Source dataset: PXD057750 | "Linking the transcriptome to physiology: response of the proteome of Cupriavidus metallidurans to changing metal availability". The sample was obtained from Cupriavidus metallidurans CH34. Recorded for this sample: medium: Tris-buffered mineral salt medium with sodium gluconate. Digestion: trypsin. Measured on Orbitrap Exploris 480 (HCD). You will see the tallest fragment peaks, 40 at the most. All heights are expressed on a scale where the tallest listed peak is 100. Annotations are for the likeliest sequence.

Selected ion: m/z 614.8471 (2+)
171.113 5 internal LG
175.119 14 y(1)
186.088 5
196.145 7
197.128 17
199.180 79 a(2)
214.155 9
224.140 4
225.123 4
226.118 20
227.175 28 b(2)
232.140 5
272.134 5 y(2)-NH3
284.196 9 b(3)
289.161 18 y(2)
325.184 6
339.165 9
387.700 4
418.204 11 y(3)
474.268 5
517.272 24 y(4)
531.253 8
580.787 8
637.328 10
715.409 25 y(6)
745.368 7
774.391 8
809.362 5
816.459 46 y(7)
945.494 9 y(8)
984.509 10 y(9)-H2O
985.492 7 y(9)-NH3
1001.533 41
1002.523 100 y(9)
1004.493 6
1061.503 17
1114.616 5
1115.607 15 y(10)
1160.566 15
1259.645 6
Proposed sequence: ILGQ[Deamidated]TVVVENR, high, 99%
PTMs: deamidation on Q4 | Theoretical neutral mass: 1227.6823 Da | Cleavages seen: 9 of 10 | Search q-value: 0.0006 | Source protein: Extra-cytoplasmic Solute Receptor protein (bug, Q1LR19) | Location: 59-69 | Precursor neutral mass: 1227.680 Da